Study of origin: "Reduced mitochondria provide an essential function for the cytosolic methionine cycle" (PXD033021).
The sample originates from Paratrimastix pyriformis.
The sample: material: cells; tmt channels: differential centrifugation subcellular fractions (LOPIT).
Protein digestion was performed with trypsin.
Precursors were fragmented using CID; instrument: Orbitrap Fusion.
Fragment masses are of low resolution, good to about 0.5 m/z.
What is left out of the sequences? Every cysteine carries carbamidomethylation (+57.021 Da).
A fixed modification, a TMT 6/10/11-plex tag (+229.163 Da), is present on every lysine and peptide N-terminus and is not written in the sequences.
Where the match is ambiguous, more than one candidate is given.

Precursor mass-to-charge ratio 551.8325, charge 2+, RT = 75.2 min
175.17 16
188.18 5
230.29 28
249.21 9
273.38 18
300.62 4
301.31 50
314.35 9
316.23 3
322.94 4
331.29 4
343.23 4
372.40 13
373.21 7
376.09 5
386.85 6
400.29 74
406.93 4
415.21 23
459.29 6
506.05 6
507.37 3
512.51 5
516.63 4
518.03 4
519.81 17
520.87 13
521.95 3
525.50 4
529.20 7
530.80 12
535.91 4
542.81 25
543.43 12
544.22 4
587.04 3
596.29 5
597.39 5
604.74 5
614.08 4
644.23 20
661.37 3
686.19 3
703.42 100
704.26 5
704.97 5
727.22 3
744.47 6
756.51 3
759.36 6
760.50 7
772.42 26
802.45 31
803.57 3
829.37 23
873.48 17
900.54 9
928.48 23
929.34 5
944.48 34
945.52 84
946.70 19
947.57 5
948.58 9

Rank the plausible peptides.
AVPFQGVR (almost certain)

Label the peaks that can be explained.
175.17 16 y1
188.18 5 ?
230.29 28 y4(2+)
249.21 9 ?
273.38 18 a1
300.62 4 ?
301.31 50 b1
314.35 9 ?
316.23 3 ?
322.94 4 ?
331.29 4 y3
343.23 4 ?
372.40 13 a2
373.21 7 ?
376.09 5 ?
386.85 6 ?
400.29 74 b2
406.93 4 ?
415.21 23 ?
459.29 6 y4
506.05 6 ?
507.37 3 ?
512.51 5 ?
516.63 4 ?
518.03 4 ?
519.81 17 ?
520.87 13 ?
521.95 3 ?
525.50 4 ?
529.20 7 ?
530.80 12 ?
535.91 4 ?
542.81 25 p-18(2+)
543.43 12 ?
544.22 4 ?
587.04 3 ?
596.29 5 ?
597.39 5 ?
604.74 5 ?
614.08 4 ?
644.23 20 b4
661.37 3 ?
686.19 3 ?
703.42 100 y6
704.26 5 y6 isotope
704.97 5 ?
727.22 3 ?
744.47 6 a5
756.51 3 ?
759.36 6 ?
760.50 7 ?
772.42 26 b5
802.45 31 y7
803.57 3 y7 isotope
829.37 23 b6
873.48 17 ?
900.54 9 a7
928.48 23 b7
929.34 5 b7 isotope
944.48 34 ?
945.52 84 ?
946.70 19 ?
947.57 5 ?
948.58 9 ?

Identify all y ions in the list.
y1, y3, y4, y6 and y7.

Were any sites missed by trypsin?
None were missed.

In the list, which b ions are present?
b1, b2, b4, b5, b6 and b7.

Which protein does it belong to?
Membrane carrier 1 (PAPYR_10343, B0F463), residues 70 to 77.